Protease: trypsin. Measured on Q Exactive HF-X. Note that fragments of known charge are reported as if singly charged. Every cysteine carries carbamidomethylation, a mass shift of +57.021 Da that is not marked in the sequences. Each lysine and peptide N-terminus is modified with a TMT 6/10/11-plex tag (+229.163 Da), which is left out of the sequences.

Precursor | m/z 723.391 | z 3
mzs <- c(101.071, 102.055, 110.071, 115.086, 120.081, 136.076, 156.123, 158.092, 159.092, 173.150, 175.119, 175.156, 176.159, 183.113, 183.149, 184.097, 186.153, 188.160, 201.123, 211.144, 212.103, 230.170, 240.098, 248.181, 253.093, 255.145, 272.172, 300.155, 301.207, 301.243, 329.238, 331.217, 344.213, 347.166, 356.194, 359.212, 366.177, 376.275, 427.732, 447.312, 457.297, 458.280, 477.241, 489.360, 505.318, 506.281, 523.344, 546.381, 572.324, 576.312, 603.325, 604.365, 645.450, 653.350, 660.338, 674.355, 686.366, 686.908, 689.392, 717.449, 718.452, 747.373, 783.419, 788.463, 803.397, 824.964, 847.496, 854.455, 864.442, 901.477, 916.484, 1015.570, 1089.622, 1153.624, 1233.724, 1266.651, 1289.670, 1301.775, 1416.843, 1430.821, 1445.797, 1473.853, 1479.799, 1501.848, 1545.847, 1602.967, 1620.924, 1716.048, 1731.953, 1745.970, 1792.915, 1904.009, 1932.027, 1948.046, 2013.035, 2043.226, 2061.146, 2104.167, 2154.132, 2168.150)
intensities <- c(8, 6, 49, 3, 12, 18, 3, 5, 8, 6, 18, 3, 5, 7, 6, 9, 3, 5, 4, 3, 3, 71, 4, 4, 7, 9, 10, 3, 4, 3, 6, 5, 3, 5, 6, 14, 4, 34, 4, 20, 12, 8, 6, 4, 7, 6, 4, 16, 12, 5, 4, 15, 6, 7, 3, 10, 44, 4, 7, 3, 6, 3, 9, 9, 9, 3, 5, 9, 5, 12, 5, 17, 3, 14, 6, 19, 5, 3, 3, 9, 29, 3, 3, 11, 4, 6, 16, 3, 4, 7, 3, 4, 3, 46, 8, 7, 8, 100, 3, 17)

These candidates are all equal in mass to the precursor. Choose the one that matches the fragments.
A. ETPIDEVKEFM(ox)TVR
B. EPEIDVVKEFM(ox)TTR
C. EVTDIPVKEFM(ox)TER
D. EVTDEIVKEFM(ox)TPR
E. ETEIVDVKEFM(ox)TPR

D
In terms of matched b and y ions, the counts are 2 for A, 2 for B, 4 for C, 11 for D and 9 for E.

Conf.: 0.99
Marked peaks: 230.170 is tag ion, 175.119 is y1, 359.212 is b1, 1153.624 is y7, 120.081 is immonium F, 1501.848 is b9, 272.172 is y2, 674.355 is b4, 255.145 is y2-NH3, 1430.821 is y10-CH4SO, 803.397 is b5, 458.280 is b2, 1745.970 is y13-CH4SO, 102.055 is immonium E, 356.194 is y3-NH3, 916.484 is b6, 331.217 is a1, 158.092 is y1-NH3, 603.325 is y5-CH4SO, 686.908 is b8++, 1545.847 is y11-CH4SO, 1731.953 is b11-CH4SO, 1301.775 is y9-CH4SO, 824.964 is b10++, 1089.622 is y7-CH4SO, 1473.853 is a9